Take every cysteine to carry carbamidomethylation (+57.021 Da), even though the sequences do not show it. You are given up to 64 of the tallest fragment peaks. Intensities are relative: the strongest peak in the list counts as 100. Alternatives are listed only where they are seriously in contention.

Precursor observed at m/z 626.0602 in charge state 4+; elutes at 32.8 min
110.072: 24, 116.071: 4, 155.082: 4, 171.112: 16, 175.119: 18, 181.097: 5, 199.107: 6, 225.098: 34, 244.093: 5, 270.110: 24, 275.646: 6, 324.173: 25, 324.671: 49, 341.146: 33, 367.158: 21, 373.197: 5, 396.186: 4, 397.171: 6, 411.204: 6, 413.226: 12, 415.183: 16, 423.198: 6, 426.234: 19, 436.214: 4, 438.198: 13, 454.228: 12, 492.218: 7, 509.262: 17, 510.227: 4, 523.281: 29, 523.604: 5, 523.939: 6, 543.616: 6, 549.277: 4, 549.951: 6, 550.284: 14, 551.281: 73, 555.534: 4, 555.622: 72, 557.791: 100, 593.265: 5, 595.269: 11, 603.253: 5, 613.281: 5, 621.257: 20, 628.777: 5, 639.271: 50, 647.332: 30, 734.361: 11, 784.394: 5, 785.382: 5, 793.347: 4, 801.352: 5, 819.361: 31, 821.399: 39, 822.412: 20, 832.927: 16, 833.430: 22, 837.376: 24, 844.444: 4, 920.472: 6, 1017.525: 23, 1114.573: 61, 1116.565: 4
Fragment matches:
y1	175.119
y3	413.226
y4	550.284
y4²⁺	275.646
y5	647.332
y5²⁺	324.173
y6	734.361
y7	821.399
y7²⁺	411.204
y8	920.472
y9	1017.525
y9²⁺	509.262
y10	1114.573
y10²⁺	557.791
y15²⁺	784.394
y16²⁺	832.927
y16³⁺	555.622
b2	225.098
b4	423.198
b5	510.227
b6	639.271
b8	837.376
y10-NH3²⁺	549.277
b5-H2O	492.218
b6-H2O	621.257
b8-H2O	819.361
b12-H2O²⁺	593.265
b13-H2O²⁺	628.777
int(PG)	155.082
int(PT-CO)	171.112
int(PT-H2O)	181.097
int(PT)	199.107
int(GDA)	244.093
int(PGD)	270.110
int(PGDA)	341.146
int(PPGD)	367.158
int(PTSE)	415.183
int(PPGDA)	438.198
int(PGDAL)	454.228
int(PPGDAL)	551.281
int(PTSEPT)	613.281
Imm-H	110.072
y16²⁺ M+1	833.430
Candidates:
- HSPTSEPTPPGDALPPVSSPHTHR (firm, 99%)
Molecular formula: C108H165N33O36 | Theoretical neutral mass: 2500.2095 Da | Bond coverage: 15 of 23 | Precursor neutral mass: 2500.212 Da | Residues whose order the peaks leave open: H1-S2, P3-T4, P7-T8, P10-L14, T22-H23

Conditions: The sample originates from Homo sapiens. Experimental condition: run type: fraction series; material: kidney cortex biopsy, pooled; fraction: gel slice 09. Protein cleavage by trypsin. The peptides were measured on Q Exactive HF.